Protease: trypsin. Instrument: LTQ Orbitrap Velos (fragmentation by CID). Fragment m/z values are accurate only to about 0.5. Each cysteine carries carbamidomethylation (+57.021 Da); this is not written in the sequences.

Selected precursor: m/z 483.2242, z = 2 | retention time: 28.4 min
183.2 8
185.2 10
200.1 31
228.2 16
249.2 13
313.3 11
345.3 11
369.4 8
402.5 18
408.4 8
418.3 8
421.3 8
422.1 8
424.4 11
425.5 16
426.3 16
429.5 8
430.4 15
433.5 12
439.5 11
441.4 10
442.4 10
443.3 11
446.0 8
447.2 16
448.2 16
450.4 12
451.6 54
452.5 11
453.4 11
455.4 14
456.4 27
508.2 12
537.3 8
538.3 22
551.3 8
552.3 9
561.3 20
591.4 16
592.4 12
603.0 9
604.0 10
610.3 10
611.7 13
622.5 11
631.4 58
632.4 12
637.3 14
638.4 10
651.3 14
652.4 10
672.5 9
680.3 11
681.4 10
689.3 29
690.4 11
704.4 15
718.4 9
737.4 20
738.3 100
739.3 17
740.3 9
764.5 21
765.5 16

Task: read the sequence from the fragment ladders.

At charge 2+, a precursor m/z of 483.2242 gives a neutral mass of 964.434 Da.

For the y series, read from the C-terminus and start from water plus a proton (19.018):
y 185.2: +166.2 = a gap of unknown composition
y 345.3: +160.1 = C(+57.02)
y 508.2: +162.9 = Y
y 637.3: +129.1 = E
y 738.3: +101.0 = T
From the last y ion up to MH+: 227.1 = maybe A + R, or K/Q + V, or L/I + N; order not shown

Combined: {227.1}TEYC{166.2}. These steps give only the mass of each gap.

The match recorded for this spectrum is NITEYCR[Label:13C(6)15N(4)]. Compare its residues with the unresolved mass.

NI accounts for the 227.1 gap (calc. 227.127).
R[Label:13C(6)15N(4)] accounts for the 166.2 gap (calc. 166.109).
Calculated mass 964.431 Da; observed 964.434 Da.

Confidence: 99%
Explained peaks: 185.2 -> y1; 200.1 -> a2; 228.2 -> b2; 345.3 -> y2; 508.2 -> y3; 637.3 -> y4; 738.3 -> y5; 739.3 -> y5 isotope